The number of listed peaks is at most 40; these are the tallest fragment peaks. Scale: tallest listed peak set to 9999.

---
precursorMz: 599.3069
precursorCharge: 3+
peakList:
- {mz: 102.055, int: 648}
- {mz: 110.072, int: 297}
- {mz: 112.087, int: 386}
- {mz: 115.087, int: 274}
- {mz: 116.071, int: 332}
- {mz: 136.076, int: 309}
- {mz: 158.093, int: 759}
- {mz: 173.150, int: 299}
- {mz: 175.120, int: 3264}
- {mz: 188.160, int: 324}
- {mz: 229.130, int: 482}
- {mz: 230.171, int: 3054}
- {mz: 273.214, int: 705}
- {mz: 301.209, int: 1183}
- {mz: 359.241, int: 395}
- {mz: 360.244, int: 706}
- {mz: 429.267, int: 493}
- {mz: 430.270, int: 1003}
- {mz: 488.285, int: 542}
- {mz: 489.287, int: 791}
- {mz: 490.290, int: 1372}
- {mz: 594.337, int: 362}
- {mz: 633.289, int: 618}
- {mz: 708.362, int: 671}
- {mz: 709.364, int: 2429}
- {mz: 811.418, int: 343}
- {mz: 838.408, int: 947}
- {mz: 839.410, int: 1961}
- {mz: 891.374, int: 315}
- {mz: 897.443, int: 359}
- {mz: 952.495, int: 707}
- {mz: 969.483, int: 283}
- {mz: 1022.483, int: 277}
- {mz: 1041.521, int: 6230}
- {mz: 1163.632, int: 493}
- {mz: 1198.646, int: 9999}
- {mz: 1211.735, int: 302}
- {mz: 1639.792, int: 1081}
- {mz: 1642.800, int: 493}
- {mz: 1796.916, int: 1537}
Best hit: [+229.1629]-C[+57.0215]QDEELEK[+229.1629]MR (confidence 90%)
Modifications: a TMT 6/10/11-plex tag on the N-terminus, carbamidomethylation on C1 and a TMT 6/10/11-plex tag on K8 | Monoisotopic mass: 1794.9010 Da | Error: -1.2 ppm | Bonds covered: 3 of 9 | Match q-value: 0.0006 | Measured neutral mass: 1794.899 Da | Stretches of unproven order: C1-D3, L6-M9
Peak annotations:
102.055,imm(E)
112.087,imm(R-NH3)
158.093,y(1)-NH3
175.120,y(1)
230.171,intact tag
633.289,b(3)
891.374,b(5)
1163.632,y(7)

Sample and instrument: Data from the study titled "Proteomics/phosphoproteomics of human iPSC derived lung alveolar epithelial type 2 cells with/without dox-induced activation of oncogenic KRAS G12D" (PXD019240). The sample was sourced from Homo sapiens. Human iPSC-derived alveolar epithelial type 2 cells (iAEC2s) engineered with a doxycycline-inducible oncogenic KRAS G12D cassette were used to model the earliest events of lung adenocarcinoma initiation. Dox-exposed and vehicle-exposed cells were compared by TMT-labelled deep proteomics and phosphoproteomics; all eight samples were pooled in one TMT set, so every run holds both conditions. Digested with trypsin. Instrument used: Q Exactive HF-X. Where isotope peaks gave a fragment's charge, it was converted to its singly charged m/z.